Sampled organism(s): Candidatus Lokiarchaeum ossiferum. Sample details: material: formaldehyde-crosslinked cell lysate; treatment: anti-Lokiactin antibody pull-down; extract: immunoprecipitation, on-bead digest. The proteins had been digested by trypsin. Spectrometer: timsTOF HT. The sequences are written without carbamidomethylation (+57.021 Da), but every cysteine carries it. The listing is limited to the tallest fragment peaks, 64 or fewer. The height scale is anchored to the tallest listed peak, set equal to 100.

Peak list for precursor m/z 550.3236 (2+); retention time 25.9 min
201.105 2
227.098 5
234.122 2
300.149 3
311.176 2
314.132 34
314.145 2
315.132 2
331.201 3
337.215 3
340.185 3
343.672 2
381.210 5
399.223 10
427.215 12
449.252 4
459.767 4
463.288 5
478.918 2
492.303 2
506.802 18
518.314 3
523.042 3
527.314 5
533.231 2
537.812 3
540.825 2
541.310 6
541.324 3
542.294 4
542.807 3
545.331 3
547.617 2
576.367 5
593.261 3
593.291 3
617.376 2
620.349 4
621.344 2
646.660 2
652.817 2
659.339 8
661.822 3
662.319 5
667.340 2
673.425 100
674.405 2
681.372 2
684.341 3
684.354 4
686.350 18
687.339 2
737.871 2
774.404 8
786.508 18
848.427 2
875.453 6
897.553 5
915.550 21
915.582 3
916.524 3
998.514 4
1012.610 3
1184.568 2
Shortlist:
- SPEIPISTKK [99%]
Elemental formula: C49H86N12O16
Precursor error: +3.8 ppm
Intensity explained: 60%
Cleavages seen: 6 of 9
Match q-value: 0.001
Source protein: Uncharacterized protein (NEF87_003829, A0ABY6HVL2)
Protein's organism: Candidatus Lokiarchaeum
Neutral mass: 1098.633 Da
Assigned peaks: [(673.425, "y6"), (314.132, "b3"), (915.550, "y8"), (786.508, "y7"), (506.802, "y9++"), (427.215, "b4"), (399.223, "a4"), (541.310, "precursor-H2O++"), (463.288, "y4"), (897.553, "y8-H2O"), (527.314, "PISTK internal"), (576.367, "y5"), (340.185, "PEI internal"), (337.215, "y6++"), (1012.610, "y9")]